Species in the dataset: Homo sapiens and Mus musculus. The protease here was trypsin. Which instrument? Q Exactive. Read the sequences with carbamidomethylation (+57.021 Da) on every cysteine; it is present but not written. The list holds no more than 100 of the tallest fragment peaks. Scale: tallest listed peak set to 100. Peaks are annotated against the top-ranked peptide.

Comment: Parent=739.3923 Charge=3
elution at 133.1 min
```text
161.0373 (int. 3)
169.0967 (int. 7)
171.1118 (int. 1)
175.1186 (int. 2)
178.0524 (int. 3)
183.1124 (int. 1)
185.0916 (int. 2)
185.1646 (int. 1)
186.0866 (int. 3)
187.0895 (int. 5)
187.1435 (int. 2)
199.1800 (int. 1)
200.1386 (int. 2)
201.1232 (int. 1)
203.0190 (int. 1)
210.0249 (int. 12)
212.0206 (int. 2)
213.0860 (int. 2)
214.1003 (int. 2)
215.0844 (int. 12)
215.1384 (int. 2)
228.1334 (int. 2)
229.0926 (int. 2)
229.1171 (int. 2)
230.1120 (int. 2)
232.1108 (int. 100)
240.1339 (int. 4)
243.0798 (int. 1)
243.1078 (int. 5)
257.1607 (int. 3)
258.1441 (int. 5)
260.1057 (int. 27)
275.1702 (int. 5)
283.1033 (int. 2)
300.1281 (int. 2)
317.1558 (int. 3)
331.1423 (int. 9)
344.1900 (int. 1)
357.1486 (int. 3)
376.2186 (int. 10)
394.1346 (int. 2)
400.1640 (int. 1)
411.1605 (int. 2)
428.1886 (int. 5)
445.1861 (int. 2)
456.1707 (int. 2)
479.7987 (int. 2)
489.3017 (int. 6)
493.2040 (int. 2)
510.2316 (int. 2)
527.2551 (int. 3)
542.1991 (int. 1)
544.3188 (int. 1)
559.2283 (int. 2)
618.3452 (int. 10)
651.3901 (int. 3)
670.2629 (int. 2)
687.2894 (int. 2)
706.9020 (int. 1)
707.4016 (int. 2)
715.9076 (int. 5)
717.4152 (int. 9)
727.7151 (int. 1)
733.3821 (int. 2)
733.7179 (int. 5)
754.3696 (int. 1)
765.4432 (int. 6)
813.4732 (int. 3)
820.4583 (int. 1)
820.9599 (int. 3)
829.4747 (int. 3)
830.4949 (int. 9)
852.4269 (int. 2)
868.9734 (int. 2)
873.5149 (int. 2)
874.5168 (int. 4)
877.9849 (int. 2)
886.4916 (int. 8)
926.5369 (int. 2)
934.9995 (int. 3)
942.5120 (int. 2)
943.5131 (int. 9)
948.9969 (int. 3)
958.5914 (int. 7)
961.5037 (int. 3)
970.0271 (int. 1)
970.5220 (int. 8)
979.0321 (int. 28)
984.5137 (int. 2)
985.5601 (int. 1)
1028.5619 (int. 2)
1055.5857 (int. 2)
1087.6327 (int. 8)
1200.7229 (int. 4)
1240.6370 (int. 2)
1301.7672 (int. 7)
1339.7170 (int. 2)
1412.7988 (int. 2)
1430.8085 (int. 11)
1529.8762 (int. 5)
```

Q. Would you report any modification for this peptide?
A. None.

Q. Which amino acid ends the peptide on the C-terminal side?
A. It is lysine (K).

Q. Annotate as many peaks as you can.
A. 275.1702: y2 +QK | 376.2186: y3 +T | 489.3017: y4 +L | 618.3452: y5 +E | 717.4152: y6 +V | 830.4949: y7 +L | 958.5914: y8 +K | 479.7987: y8++ | 1087.6327: y9 +E | 544.3188: y9++ | 1200.7229: y10 +L | 1301.7672: y11 +T | 651.3901: y11++ | 1430.8085: y12 +E | 715.9076: y12++ | 1529.8762: y13 +V | 765.4432: y13++ | 829.4747: y14++ +Q | 886.4916: y15++ +N | 943.5131: y16++ +N | 979.0321: y17++ +A | 1028.5619: y18++ +V | 260.1057: b2 +CV | 331.1423: b3 +A | 445.1861: b4 +N | 559.2283: b5 +N | 687.2894: b6 +Q | 257.1607: y2-H2O | 258.1441: y2-NH3 | 813.4732: y7-NH3 | 1412.7988: y12-H2O | 706.9020: y12-H2O++ | 820.4583: y14-H2O++ | 820.9599: y14-NH3++ | 877.9849: y15-NH3++ | 934.9995: y16-NH3++ | 970.0271: y17-H2O++ | 970.5220: y17-NH3++ | 542.1991: b5-NH3 | 670.2629: b6-NH3 | 232.1108: a2 | 733.3821: precursor-H2O+++ | 733.7179: precursor-NH3+++ | 171.1118: int(VA) | 186.0866: int(AN) | 187.1435: int(TL-CO) | 200.1386: int(QV-CO) | 201.1232: int(VE-CO) | 215.1384: int(TL) | 228.1334: int(QV) | 229.0926: int(NN) | 229.1171: int(VE) | 230.1120: int(TQ) | 243.1078: int(NQ) | 300.1281: int(ANN) | 357.1486: int(NNQ) | 428.1886: int(ANNQ) | 707.4016: y12-H2O++ 13C

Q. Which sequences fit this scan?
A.
1. CVANNQVETLEKLVELTQK (confidence 99%)